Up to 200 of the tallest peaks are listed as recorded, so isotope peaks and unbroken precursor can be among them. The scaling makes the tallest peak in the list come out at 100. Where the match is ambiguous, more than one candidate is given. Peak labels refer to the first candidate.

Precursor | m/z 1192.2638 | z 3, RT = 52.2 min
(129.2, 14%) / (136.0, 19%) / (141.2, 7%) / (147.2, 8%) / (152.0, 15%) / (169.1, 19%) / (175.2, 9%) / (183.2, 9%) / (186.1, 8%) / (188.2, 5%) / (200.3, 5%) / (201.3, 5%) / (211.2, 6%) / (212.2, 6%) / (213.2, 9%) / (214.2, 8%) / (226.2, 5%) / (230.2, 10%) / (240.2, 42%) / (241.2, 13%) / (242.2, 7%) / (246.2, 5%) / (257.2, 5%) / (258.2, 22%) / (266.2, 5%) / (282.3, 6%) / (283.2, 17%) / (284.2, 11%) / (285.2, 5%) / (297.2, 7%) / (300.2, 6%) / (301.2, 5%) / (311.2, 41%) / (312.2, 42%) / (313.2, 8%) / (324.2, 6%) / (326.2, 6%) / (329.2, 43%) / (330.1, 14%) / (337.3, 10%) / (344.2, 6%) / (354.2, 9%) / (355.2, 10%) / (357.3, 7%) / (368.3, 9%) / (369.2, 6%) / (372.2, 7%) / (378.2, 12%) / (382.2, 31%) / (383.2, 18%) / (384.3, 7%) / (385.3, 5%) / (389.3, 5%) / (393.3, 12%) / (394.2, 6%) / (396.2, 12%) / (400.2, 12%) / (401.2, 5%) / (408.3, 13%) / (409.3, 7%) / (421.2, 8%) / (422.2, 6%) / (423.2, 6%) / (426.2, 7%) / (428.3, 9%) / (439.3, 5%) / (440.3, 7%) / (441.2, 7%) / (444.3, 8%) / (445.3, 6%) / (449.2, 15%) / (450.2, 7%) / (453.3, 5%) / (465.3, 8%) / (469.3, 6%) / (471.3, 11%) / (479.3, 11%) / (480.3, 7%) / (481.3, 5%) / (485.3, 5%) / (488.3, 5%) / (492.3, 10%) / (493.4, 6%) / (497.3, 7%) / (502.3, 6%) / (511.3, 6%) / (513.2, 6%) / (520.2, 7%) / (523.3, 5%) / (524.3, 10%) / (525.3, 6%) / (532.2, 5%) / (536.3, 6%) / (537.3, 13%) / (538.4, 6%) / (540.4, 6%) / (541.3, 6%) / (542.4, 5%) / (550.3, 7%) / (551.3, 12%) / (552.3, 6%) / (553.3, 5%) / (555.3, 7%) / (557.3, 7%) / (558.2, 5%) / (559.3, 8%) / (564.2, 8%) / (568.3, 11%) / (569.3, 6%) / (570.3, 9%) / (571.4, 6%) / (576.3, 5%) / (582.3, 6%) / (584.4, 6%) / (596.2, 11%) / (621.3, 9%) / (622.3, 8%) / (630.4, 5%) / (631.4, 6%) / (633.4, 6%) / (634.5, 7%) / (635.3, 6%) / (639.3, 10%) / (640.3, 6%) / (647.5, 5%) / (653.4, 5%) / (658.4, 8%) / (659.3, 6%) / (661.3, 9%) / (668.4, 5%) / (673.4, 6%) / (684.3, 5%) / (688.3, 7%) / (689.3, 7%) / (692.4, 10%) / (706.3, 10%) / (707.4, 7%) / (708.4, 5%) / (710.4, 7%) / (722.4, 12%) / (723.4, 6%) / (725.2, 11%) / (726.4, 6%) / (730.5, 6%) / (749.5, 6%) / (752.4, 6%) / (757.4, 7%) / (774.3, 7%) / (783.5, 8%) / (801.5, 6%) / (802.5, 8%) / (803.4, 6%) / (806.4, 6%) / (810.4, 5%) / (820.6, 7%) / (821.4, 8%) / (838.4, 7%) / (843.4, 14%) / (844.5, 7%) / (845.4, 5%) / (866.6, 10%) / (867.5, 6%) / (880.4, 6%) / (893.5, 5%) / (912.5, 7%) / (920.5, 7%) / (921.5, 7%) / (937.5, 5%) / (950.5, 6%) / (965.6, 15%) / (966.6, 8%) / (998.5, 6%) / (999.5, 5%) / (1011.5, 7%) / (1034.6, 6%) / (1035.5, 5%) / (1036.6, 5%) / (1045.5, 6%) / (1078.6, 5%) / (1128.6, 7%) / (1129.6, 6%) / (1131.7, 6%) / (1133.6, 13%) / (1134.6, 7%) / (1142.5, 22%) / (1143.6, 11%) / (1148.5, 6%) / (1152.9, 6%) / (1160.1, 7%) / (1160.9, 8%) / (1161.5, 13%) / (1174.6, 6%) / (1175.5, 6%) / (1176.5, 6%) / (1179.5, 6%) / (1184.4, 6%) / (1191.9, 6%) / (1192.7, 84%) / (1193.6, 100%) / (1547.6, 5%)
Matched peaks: y1-H2O = 129.2, y1 = 147.2, a2 = 230.2, y2 = 246.2, b2 = 258.2, y5^2+ or b3-H2O = 311.2, b3 = 329.2, b4-H2O = 382.2, y3 = 393.3, b4 = 400.2, y4 = 492.3, b5 = 497.3, b6 = 568.3, b6 isotope = 569.3, y5 or b7-H2O = 621.3, b7 = 639.3, b8 = 710.4, y6 = 722.4, y6 isotope = 723.4, y7 = 821.4, y8 = 950.5, b14 = 1174.6
Plausible peptides:
1. QEAAPAAAPAPAAGVKEVNVPDIGGDEVEVTEVM[+15.9949]VK - 90%
PTMs: oxidation on M34
Bonds covered: 15 of 35
Protein match: Dihydrolipoyllysine-residue acetyltransferase component of pyruvate dehydrogenase complex (aceF, P06959)
Location: 192-227
Protein's organism: Escherichia coli

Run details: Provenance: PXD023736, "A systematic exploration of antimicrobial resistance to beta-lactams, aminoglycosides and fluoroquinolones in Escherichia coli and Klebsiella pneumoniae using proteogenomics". Taxon: Escherichia coli. Clinical Escherichia coli and Klebsiella pneumoniae isolates were profiled by whole genome sequencing, broth microdilution susceptibility testing and shotgun proteomics to see which antimicrobial resistance proteins can be detected by LC-MS/MS and explain resistance to beta-lactams, aminoglycosides and fluoroquinolones. Protein abundances, including porins, were compared between resistant and susceptible isolates. Recorded for this sample: material: cell pellet; medium: Mueller-Hinton II broth; time: overnight culture. Proteolytic enzyme: trypsin. MS2 spectra: HCD, acquired on Orbitrap Fusion Lumos. Expect fragment mass errors of up to 0.5 m/z.